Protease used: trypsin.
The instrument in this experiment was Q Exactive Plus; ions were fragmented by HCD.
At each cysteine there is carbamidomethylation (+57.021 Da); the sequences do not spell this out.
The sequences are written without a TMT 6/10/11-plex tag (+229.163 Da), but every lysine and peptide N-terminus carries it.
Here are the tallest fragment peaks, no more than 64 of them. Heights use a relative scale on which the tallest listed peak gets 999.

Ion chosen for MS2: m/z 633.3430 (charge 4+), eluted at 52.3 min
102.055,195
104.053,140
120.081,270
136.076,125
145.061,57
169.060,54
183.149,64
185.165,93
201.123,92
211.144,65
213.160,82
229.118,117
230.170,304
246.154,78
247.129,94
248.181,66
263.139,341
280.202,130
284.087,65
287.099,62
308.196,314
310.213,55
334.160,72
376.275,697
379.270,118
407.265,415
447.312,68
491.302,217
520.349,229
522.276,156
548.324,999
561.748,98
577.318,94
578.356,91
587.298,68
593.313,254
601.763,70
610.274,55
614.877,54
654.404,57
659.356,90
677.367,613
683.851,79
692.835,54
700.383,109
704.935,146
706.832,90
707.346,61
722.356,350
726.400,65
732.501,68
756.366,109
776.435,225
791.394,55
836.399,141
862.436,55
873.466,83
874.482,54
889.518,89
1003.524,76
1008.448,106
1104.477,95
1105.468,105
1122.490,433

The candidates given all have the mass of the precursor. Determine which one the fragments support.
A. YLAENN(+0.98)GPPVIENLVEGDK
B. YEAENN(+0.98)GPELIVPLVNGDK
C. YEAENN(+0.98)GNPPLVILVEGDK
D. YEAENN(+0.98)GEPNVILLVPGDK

C = YEAENN(+0.98)GNPPLVILVEGDK. Count the b and y ions that match: 7 for A, 9 for B, 14 for C and 9 for D.

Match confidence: high, 95%
Peaks accounted for:
m/z 102.06: imm. E
m/z 136.08: imm. Y
m/z 183.15: int. PL-CO
m/z 185.17: int. LV-CO
m/z 201.12: int. VE-CO
m/z 211.14: int. PL
m/z 213.16: int. LV
m/z 229.12: int. VE
m/z 230.17: cleaved tag
m/z 246.15: y2^2
m/z 287.10: int. NN(+0.98)G
m/z 308.20: int. PPL
m/z 310.21: int. PLV
m/z 376.28: y1
m/z 407.27: int. PPLV
m/z 491.30: y2
m/z 520.35: int. PPLVI
m/z 522.28: b2
m/z 548.32: y3
m/z 593.31: b3
m/z 659.36: y4-H2O
m/z 677.37: y4
m/z 704.94: y11^2
m/z 722.36: b4
m/z 776.44: y5
m/z 836.40: b5
m/z 889.52: y6
m/z 1008.45: b7
m/z 1104.48: b8-H2O
m/z 1105.47: b8-NH3
m/z 1122.49: b8